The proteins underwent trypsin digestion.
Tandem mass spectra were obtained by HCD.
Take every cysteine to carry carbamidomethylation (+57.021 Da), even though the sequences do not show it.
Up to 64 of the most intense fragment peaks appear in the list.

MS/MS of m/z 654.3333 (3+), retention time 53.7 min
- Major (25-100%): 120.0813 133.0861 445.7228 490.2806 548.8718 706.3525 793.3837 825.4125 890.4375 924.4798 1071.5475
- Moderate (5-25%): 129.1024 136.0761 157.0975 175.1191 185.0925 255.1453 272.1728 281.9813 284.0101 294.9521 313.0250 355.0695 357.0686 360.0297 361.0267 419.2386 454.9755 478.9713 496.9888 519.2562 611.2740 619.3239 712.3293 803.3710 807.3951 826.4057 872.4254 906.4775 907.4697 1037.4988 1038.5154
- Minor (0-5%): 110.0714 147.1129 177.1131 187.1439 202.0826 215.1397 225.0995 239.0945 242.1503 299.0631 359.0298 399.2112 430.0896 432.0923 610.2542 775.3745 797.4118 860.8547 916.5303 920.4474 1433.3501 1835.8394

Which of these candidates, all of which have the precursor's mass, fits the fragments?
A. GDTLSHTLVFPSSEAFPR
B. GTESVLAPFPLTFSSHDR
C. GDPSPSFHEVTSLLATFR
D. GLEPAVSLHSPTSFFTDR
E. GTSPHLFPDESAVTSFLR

Answer: A

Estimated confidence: firm
Peak identities: 890.4375 = y8, 120.0813 = imm F, 445.7228 = y8 2+, 793.3837 = y7, 924.4798 = b9, 706.3525 = y6, 490.2806 = y4, 1071.5475 = b10, 825.4125 = b8, 872.4254 = y8-H2O, 807.3951 = b8-H2O, 519.2562 = y9 2+, 419.2386 = y3, 712.3293 = b7, 1037.4988 = y9, 157.0975 = int. PS-CO, 906.4775 = b9-H2O, 255.1453 = y2-NH3, 175.1191 = y1, 185.0925 = int. PS, 272.1728 = y2, 619.3239 = y5, 611.2740 = b6, 110.0714 = imm H, 187.1439 = int. TL-CO, 775.3745 = y7-H2O, 215.1397 = int. TL, 797.4118 = a8, 225.0995 = int. SH